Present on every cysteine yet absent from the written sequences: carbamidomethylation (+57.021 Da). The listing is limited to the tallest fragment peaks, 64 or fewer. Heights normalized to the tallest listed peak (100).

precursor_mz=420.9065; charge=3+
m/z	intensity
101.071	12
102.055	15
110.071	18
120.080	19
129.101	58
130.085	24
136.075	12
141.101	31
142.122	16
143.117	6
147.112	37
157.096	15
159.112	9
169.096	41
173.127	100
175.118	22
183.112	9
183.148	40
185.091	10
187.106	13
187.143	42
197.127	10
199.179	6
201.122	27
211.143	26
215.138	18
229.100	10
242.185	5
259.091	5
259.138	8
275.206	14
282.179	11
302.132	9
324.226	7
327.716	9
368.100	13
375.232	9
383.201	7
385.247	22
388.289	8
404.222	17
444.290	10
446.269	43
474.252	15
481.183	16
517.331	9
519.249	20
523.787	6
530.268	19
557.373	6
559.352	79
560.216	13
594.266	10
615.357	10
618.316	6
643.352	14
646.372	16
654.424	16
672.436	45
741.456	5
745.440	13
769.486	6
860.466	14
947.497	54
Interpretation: ITVSDVEEIKK
Match probability: 0.99
Formula: C55H97N13O20
Error: +0.3 ppm
Bonds covered: 9 of 10
Protein match: Inositol-1-monophosphatase (LOC115570187, A0A671WEN1)
Position in protein: 149-159
Protein's organism: Sparus aurata
Observed mass: 1259.698 Da
Order taken from the database: I1-T2
Fragment matches: 147.112 is y1; 275.206 is y2; 388.289 is y3; 517.331 is y4; 646.372 is y5; 745.440 is y6; 860.466 is y7; 947.497 is y8; 474.252 is y8^2; 523.787 is y9^2; 215.138 is b2; 129.101 is y1-H2O; 130.085 is y1-NH3; 197.127 is b2-H2O; 187.143 is a2; 302.132 is internal VSD; 102.055 is Imm-E
Probably co-isolated: APIIAVTR/2 at m/z 420.77, with 169.096 is b2; 175.118 is y1; 282.179 is b3; 375.232 is y3; 446.269 is y4; 559.352 is y5; 672.436 is y6; 769.486 is y7

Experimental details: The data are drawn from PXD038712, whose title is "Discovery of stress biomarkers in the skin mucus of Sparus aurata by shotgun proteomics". The sample was prepared from Sparus aurata. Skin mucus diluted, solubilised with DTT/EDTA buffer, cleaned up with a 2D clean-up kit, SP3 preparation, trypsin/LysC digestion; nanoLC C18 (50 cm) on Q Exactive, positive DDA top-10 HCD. For digestion, trypsin was used. For these measurements the instrument was Q Exactive.